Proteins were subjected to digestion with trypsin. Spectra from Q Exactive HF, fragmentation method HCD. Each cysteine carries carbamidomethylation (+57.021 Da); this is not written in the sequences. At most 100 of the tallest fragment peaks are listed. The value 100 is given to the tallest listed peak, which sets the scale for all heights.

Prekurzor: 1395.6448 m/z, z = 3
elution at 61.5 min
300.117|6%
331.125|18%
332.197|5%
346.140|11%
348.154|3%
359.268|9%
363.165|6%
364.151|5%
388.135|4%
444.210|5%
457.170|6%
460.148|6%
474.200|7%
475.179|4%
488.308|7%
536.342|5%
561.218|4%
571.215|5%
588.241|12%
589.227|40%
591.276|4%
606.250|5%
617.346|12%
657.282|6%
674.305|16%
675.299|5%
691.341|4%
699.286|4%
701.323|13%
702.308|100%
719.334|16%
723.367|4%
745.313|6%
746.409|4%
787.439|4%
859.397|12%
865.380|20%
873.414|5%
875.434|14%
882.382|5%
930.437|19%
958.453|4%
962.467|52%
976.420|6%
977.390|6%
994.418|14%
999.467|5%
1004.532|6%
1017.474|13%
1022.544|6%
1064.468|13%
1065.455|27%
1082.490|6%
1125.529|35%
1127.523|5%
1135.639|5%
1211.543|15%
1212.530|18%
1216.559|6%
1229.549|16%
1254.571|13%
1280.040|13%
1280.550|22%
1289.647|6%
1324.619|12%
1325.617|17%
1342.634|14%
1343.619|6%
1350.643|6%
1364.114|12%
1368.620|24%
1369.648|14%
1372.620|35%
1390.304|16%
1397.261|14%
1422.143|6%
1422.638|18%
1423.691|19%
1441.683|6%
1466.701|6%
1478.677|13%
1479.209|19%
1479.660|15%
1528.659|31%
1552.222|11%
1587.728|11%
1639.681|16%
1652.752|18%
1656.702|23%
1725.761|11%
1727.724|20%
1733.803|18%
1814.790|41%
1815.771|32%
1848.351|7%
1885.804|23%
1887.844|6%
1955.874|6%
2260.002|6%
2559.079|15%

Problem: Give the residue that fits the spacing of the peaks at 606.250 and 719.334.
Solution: The observed gap, 113.084, agrees with the residue mass of leucine or isoleucine (L/I), 113.084.

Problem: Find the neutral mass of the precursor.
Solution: Result 4183.913 Da; calc: (m/z − 1.00728) × 3.

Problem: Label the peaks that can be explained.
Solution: int. PSD 300.117; int. SEN 331.125; int. AFL 332.197; b3-NH3 346.140; int. EAF 348.154; y3 359.268; b3 363.165; int. FSE 364.151; int. EEE 388.135; int. SENI 444.210; int. PSDC 460.148; b4-H2O 474.200; b4-NH3 475.179; y4 488.308; b5-H2O 588.241; b5-NH3 589.227; b5 606.250; y5 617.346; a6 691.341; b6-H2O 701.323; b6-NH3 702.308; b6 719.334; b7-NH3 865.380; y7 875.434; b7 882.382; y8 962.467; b8-NH3 994.418; b9-H2O 1064.468; b9-NH3 1065.455; b9 1082.490; y9 1125.529; b10-H2O 1211.543; b10-NH3 1212.530; b10 1229.549; y10 1254.571; y22 2+ 1280.040; y22 2+ isotope 1280.550; b11-H2O 1324.619; b11-NH3 1325.617; b11 1342.634; y24-NH3 2+ 1364.114; y11 1368.620; y24 2+ 1372.620; y25 2+ 1422.143; y25 2+ isotope 1422.638; b12-H2O 1423.691; b12 1441.683; y26 2+ 1478.677; y12 1528.659; y27 2+ 1552.222; y28 2+ 1587.728; y13-NH3 1639.681; y13 1656.702; y14 1727.724; y30 2+ 1733.803; y15 1814.790; y16 1885.804; y19 2260.002; y22 2559.079

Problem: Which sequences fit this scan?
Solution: QFSENIYEAFLVGKPSDCTLASAQCNEYSEEEELVK, firm

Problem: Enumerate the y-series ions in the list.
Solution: y3, y4, y5, y7, y8, y9, y10, y11, y12, y13, y14, y15, y16, y19, y22, y24, y25, y26, y27, y28 and y30.

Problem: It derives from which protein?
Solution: ATP-dependent RNA helicase DHX30 (DHX30, Q7L2E3), residues 981 to 1016.

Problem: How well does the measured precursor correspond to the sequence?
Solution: The theoretical value, m/z 1395.6366, yields a relative error of +5.9 ppm.

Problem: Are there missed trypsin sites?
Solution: None present.